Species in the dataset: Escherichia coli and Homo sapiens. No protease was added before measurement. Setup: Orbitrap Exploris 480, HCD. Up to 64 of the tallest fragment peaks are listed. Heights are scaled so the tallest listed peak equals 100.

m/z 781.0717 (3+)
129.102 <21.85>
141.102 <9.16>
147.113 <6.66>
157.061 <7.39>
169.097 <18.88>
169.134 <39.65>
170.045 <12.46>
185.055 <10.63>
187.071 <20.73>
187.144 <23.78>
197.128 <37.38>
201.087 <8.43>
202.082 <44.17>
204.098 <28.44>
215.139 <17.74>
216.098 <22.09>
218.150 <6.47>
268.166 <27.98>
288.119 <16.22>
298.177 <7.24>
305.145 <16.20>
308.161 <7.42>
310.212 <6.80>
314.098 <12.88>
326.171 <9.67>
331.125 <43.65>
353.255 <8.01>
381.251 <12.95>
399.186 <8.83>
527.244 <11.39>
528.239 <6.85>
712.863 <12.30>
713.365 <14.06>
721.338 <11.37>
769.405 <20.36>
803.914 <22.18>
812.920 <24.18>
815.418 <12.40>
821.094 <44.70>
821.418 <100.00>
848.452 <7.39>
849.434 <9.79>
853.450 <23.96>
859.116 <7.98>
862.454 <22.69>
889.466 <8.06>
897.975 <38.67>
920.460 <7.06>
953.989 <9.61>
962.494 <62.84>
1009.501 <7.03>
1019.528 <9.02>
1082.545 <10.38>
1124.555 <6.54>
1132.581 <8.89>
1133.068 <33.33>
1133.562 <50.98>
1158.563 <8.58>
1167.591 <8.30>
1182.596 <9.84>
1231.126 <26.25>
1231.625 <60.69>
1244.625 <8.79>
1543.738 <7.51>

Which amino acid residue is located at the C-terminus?
Alanine, i.e. A.

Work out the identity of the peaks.
204.098: y2+
305.145: y3+
169.097: b2+
268.166: b3+
381.251: b4+
712.863: b13++
769.405: b14++
812.920: b15++
862.454: b16++
897.975: b17++
962.494: b18++
187.071: y2-NH3+
288.119: y3-NH3+
803.914: b15-H2O++
853.450: b16-H2O++
889.466: b17-NH3++
953.989: b18-NH3++
141.102: a2+
353.255: a4+
310.212: PVI internal
713.365: b13++ 13C

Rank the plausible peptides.
#1 APVISAEKAYHEQLSVAEITNA (confidence 0.99)

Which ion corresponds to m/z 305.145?
m/z 305.145 is due to y3+, that is, the last 3 residues (TNA), charge 1+.